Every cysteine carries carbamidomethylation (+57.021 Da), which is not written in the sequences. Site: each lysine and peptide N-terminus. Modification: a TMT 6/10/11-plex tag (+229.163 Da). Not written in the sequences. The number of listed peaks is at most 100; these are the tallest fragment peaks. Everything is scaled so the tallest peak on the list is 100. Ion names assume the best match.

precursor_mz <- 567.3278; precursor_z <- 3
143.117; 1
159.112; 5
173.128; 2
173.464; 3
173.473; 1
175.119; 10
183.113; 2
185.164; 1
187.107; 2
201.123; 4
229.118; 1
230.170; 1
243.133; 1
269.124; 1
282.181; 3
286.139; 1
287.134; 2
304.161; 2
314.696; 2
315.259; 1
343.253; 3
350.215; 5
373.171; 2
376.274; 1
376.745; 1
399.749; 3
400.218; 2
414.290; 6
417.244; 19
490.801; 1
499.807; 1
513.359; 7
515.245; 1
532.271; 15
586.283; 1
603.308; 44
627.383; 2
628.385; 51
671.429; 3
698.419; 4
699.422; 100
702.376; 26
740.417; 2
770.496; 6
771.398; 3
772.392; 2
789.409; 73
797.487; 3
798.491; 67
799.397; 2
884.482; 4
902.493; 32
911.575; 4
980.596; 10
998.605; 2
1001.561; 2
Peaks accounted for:
| m/z | ion |
|---|---|
| 175.119 | y1 +R |
| 304.161 | y2 +E |
| 417.244 | y3 +L |
| 532.271 | y4 +D |
| 603.308 | y5 +A |
| 702.376 | y6 +V |
| 789.409 | y7 +S |
| 902.493 | y8 +L |
| 1001.561 | y9 +V |
| 343.253 | b1 +I |
| 414.290 | b2 +A |
| 513.359 | b3 +V |
| 628.385 | b4 +D |
| 699.422 | b5 +A |
| 798.491 | b6 +V |
| 911.575 | b7 +L |
| 998.605 | b8 +S |
| 287.134 | y2-17 |
| 400.218 | y3-17 |
| 515.245 | y4-17 |
| 586.283 | y5-17 |
| 771.398 | y7-18 |
| 884.482 | y8-18 |
| 980.596 | b8-18 |
| 315.259 | a1 |
| 671.429 | a5 |
| 770.496 | a6 |
| 159.112 | internal SV-28 |
| 173.128 | internal LS-28 |
| 183.113 | internal LS-18 |
| 187.107 | internal SV |
| 201.123 | internal LS |
| 229.118 | internal DL |
| 243.133 | internal LE |
| 286.139 | internal AVD |
| 373.171 | internal SVAD |
| 230.170 | whole tag |
Top hit: IAVDAVLSVADLER, 99%
Elemental formula: C72[13C]4H131N18[15N]O24
Bonds covered: 13 of 13
Organism: Chaetomium thermophilum
Observed mass: 1698.962 Da

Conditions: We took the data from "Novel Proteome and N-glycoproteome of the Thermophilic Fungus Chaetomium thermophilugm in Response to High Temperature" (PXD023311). The origin of the sample is Thermochaetoides thermophila. The sample: strain: CGMCC 3.17990; material: mycelium; medium: CCM medium; time: 3 days growth; temperature: 30, 50 and 55 °C mixed in one TMT set; fraction: 2. Cleavage enzyme: trypsin. Instrument: Q Exactive Plus; fragmentation: HCD.